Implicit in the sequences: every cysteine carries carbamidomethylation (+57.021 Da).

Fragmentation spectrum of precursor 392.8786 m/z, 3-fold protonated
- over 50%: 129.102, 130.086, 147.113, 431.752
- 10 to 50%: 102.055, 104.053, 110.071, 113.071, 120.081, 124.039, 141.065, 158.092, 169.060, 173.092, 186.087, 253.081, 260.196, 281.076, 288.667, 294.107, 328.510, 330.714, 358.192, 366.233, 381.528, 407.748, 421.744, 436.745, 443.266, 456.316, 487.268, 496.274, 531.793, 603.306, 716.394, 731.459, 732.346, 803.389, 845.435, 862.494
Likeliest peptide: NAEMARMLLK
Estimated probability: 99%
Alternative assignments: -
Precursor error: -1.3 ppm
Intensity explained: 59%
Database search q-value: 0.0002
Source protein: 85/88 kDa calcium-independent phospholipase A2 (PLA2G6, O60733)
Taxon: Homo sapiens
Stretches of unproven order: R6-L8
Peak labels: 147.113 = y_1, 260.196 = y_2, 330.714 = y_5^2+, 731.459 = y_6, 366.233 = y_6^2+, 862.494 = y_7, 431.752 = y_7^2+, 496.274 = y_8^2+, 531.793 = y_9^2+, 186.087 = b_2, 129.102 = y_1-H2O, 130.086 = y_1-NH3, 487.268 = y_8-H2O^2+, 169.060 = b_2-NH3, 158.092 = a_2, 102.055 = imm(E), 104.053 = imm(M)

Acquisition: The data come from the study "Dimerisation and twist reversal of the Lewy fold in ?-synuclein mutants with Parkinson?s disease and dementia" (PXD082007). The sample material stems from Homo sapiens. Conditions of this sample: material: brain; extract: sarkosyl-insoluble fraction; method: label-free LC-MS/MS, Q Exactive Plus. The proteins underwent trypsin digestion. The spectra were recorded with HCD fragmentation.